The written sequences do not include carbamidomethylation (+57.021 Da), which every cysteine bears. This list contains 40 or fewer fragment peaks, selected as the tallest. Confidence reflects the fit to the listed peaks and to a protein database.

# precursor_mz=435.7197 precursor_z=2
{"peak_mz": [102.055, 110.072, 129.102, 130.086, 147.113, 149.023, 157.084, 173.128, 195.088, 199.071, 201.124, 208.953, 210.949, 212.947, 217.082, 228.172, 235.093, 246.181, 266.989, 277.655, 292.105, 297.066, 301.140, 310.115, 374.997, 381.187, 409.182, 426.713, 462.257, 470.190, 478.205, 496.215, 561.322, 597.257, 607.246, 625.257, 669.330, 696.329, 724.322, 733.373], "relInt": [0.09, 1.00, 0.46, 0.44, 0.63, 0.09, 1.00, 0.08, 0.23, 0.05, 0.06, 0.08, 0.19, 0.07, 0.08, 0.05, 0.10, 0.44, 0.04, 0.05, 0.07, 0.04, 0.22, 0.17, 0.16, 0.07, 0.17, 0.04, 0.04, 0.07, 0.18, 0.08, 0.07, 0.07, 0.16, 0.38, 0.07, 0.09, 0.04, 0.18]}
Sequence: HGDVSEVK
Probability: 99%
Could also be: n/a
Formula: C36H59N11O14
Mass error: +0.6 ppm
Intensity explained: 69%
Bonds covered: 7 of 7
Protein: Complement C3 isoform X1 (LOC106564830, A0A1S3L7F1)
Protein positions: 1512-1519
Organism: Salmo salar
Precursor neutral mass: 869.425 Da
Order not fixed by the main ion series: none
Assigned peaks: {"immonium H": 110.072, "y1": 147.113, "y1-H2O": 129.102, "y1-NH3": 130.086, "y2": 246.181, "b6": 625.257, "b2": 195.088, "b5-H2O": 478.205, "y7": 733.373, "b4": 409.182, "b3": 310.115, "b6-H2O": 607.246, "a7": 696.329, "immonium E": 102.055, "SE internal": 217.082, "b5": 496.215, "a4": 381.187, "b3-H2O": 292.105, "y5": 561.322, "y2-H2O": 228.172, "SE-H2O internal": 199.071, "b7": 724.322, "y4": 462.257, "prec-H2O^2": 426.713}

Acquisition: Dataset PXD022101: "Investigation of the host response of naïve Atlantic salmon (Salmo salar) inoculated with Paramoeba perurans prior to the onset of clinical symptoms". The sample was obtained from Salmo salar. Sample conditions: material: blood serum. enzyme=trypsin. Precursors were fragmented using HCD; instrument: Q Exactive.